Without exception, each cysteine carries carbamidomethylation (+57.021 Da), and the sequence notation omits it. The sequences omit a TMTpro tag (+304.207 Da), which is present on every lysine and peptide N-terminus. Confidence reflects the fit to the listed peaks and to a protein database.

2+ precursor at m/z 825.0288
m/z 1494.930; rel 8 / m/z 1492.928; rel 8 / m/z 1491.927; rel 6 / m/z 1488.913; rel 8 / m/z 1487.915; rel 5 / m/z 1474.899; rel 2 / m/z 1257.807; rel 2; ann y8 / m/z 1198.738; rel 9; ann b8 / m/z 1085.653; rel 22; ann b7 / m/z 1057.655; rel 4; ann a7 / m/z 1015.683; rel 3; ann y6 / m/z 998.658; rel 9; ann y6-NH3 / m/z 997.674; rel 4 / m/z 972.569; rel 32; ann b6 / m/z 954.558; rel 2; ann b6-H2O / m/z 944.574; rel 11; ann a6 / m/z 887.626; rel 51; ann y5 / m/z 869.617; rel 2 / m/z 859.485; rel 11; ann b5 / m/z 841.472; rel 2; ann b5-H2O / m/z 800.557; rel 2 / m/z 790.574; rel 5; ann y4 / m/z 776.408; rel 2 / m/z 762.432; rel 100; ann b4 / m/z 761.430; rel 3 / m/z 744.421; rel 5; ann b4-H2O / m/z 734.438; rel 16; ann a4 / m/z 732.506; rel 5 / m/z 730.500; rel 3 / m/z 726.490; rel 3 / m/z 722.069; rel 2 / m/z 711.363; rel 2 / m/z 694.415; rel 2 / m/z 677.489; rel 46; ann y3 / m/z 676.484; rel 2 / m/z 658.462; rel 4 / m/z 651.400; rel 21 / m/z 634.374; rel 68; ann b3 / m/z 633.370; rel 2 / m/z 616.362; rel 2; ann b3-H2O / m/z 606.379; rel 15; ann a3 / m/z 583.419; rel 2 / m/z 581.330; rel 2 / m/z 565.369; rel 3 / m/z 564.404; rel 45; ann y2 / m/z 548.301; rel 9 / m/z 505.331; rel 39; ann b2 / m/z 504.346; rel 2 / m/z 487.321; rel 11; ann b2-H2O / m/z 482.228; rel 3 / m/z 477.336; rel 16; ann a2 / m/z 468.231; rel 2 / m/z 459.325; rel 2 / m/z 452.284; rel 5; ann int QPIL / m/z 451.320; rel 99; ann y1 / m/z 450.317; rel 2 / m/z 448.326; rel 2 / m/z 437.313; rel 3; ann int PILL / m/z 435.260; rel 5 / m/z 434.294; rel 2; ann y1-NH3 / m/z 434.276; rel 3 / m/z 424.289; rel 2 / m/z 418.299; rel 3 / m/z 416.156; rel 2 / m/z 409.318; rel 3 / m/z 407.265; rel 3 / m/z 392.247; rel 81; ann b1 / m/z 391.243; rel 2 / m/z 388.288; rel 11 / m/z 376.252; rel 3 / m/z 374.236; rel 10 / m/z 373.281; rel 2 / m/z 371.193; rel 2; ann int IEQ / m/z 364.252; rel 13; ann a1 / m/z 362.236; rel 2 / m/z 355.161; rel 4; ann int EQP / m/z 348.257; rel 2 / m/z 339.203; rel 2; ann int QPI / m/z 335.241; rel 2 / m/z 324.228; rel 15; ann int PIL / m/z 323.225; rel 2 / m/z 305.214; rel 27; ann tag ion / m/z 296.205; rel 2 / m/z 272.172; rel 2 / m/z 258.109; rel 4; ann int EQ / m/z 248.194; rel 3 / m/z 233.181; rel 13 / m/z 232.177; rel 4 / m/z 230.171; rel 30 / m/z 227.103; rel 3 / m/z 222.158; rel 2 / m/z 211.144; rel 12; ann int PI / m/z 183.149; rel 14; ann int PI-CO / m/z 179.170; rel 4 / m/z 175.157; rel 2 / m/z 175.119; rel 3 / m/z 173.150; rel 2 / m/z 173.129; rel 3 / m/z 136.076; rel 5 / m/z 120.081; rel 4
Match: SIEQPILLK
Confidence in the match: confident, 99%
Other contenders: none
Elemental formula: C64[13C]14H135N13[15N]4O20
Mass error: +0.6 ppm
Share of listed intensity explained: 75%
Protein: Ras GTPase-activating protein 3 (Rasa3, Q9QYJ2)
Protein positions: 571-579

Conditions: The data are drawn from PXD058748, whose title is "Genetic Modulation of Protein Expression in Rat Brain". Species of origin: Rattus norvegicus. Experimental condition: material: whole brain. Proteins were proteolysed with trypsin. Data were collected with HCD fragmentation on Orbitrap Fusion.